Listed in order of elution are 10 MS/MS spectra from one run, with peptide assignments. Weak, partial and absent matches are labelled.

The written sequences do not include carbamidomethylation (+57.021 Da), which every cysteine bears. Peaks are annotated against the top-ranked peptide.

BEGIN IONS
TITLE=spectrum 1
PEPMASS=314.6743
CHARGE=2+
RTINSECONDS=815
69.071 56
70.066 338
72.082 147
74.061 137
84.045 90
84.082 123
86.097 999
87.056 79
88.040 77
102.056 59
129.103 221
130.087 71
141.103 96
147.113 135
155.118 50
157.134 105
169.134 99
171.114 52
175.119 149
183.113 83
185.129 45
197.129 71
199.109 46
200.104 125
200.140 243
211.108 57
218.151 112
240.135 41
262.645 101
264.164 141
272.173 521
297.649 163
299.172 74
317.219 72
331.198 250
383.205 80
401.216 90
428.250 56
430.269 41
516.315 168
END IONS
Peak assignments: none
ID: unknown

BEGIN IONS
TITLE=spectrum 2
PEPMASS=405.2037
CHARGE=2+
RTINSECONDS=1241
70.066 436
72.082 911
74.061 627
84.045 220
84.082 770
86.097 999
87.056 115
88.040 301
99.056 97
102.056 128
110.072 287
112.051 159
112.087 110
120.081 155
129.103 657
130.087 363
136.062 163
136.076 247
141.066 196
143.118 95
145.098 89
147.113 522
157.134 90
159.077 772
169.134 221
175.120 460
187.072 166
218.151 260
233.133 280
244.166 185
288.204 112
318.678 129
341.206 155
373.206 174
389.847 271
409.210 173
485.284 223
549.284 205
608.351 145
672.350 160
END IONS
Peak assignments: none
ID: no confident match

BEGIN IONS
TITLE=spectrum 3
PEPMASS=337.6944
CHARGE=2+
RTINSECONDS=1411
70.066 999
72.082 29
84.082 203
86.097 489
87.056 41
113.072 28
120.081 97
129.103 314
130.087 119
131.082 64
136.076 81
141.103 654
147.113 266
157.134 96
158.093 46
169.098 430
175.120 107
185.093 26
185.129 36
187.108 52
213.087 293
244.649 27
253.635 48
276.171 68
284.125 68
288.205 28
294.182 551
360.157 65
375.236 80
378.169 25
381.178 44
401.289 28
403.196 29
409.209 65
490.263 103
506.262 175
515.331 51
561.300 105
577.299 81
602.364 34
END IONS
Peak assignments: none
ID: no confident match

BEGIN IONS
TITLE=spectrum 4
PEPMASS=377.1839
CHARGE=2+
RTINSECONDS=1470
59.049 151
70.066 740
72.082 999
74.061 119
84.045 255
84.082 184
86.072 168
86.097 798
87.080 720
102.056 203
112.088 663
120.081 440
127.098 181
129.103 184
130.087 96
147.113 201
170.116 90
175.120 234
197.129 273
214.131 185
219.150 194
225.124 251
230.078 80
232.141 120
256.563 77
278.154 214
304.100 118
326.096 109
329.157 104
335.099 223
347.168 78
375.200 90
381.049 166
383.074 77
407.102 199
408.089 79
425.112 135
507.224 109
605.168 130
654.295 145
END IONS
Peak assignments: none
ID: no reliable match

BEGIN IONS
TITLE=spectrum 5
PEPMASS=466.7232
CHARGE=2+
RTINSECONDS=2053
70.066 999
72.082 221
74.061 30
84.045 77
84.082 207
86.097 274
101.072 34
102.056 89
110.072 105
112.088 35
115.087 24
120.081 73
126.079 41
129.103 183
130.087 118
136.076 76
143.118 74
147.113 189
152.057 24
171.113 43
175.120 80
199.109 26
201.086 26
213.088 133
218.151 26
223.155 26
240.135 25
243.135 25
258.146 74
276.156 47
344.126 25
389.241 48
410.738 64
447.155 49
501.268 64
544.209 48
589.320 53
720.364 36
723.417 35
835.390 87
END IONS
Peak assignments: {"P immonium": 70.066, "E-18 immonium": 84.045, "K-17 immonium": 84.082, "L/I immonium": 86.097, "E immonium": 102.056, "y1-18": 129.103, "y1-17": 130.087, "y1": 147.113, "internal-AE": 201.086, "b2": 213.088, "internal-EI": 243.135, "y2-18": 258.146, "y2": 276.156, "b3": 344.126, "y3": 389.241, "internal-DMAE": 447.155, "b5": 544.209, "y5": 589.320, "y6": 720.364, "y7": 835.390}
ID: PDMAEIEK
Probability correct: 90%
PTMs: none
Formula: C39H65N9O15S
Monoisotopic mass: 931.4321 Da
Share of listed intensity explained: 71%

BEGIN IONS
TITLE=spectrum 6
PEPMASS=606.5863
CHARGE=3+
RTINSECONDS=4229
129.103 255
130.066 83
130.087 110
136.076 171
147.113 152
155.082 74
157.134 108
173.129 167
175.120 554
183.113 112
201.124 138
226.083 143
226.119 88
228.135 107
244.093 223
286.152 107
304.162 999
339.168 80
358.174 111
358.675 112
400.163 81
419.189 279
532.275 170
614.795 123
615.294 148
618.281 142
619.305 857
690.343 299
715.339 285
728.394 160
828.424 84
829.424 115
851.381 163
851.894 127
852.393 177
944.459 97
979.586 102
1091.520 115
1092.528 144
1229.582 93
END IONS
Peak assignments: none
ID: no confident match

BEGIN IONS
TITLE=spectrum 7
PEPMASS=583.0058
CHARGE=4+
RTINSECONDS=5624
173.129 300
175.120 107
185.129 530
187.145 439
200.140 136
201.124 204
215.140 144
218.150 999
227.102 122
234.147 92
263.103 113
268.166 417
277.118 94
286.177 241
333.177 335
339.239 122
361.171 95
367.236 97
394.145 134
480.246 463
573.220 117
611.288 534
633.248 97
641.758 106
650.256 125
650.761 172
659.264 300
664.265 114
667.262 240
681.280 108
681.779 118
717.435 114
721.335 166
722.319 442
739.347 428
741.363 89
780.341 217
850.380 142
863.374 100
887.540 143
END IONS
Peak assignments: none
ID: no peptide assigned

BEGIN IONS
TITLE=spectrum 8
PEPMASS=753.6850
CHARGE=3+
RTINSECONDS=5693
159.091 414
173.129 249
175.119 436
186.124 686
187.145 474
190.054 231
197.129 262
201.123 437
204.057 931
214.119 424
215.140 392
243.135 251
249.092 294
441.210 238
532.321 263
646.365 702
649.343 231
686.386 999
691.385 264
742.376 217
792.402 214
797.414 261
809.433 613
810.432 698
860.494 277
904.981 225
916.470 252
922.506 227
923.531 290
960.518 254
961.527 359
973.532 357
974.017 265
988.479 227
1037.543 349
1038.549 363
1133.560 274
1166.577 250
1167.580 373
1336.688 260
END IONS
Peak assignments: none
ID: none found
Seems to contain ions of: NVVHQLSVTLEDLYNGATRK [z=3] - b2 214.119, y5 532.321, y6 646.365, b6 691.385, y8 922.506, y9 1037.543, y10 1166.577

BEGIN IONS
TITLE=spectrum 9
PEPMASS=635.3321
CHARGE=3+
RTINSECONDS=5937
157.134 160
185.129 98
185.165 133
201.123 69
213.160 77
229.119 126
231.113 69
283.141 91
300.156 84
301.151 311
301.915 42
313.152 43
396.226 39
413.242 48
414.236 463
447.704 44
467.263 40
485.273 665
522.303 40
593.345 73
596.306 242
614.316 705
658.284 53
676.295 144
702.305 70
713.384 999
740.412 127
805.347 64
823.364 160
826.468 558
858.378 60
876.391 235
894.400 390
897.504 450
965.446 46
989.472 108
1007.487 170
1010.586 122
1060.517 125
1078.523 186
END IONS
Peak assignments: none
ID: unassigned

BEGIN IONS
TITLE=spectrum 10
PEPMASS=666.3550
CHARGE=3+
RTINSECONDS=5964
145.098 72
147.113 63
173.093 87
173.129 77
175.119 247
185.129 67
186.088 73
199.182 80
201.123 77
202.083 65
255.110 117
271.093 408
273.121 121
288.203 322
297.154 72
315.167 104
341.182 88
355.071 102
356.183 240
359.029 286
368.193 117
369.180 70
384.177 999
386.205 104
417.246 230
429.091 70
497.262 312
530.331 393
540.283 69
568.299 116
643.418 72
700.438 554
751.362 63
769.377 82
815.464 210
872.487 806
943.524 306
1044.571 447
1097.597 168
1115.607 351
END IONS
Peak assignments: none
ID: unknown

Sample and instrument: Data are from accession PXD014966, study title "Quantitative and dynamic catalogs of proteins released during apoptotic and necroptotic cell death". Taxon: Homo sapiens. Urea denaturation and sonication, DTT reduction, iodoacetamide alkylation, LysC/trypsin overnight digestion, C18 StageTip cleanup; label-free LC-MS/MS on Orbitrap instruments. Sample conditions: time: 3 h; method: label-free. Protease: trypsin. Ion dissociation was performed by HCD.